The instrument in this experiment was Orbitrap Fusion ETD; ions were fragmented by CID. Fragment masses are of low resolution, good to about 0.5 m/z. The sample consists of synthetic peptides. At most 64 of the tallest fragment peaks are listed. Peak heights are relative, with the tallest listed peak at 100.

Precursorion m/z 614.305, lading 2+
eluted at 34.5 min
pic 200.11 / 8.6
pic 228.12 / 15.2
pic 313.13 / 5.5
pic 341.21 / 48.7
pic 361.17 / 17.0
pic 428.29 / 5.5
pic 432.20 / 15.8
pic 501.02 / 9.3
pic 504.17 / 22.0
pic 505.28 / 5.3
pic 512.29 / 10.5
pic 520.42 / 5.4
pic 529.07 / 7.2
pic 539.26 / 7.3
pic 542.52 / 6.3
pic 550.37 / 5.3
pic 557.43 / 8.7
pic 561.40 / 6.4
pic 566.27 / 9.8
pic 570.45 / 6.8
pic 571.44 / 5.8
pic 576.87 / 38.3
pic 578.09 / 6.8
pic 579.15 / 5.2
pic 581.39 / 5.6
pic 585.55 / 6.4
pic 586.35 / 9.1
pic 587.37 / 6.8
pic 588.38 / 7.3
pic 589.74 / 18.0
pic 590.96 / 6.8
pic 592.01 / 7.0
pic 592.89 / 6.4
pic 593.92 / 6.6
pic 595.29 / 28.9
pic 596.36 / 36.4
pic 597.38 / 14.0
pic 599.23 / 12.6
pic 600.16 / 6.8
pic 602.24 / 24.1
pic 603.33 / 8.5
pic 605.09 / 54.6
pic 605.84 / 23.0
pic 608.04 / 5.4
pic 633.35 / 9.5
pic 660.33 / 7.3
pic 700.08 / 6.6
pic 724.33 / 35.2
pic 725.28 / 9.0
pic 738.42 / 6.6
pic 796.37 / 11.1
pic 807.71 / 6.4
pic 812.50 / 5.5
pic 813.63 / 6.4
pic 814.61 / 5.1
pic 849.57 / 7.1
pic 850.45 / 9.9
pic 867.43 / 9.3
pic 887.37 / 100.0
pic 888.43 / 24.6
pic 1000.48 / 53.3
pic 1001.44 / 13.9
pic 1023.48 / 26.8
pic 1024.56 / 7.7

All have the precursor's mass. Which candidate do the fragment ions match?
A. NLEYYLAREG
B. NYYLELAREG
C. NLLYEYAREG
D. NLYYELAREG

Answer: C

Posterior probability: 99%
Interpreted peaks: 200.11 = a2, 228.12 = b2, 313.13 = a3, 341.21 = b3, 361.17 = y3, 432.20 = y4, 501.02 = y8^2+, 504.17 = b4, 505.28 = b4 M+1, 512.29 = b8^2+, 557.43 = y9^2+, 576.87 = b9^2+, 595.29 = y5, 605.09 = precursor-H2O^2+, 633.35 = b5, 724.33 = y6, 725.28 = y6 M+1, 796.37 = b6, 850.45 = b7-NH3, 867.43 = b7, 887.37 = y7, 888.43 = y7 M+1, 1000.48 = y8, 1001.44 = y8 M+1, 1023.48 = b8, 1024.56 = b8 M+1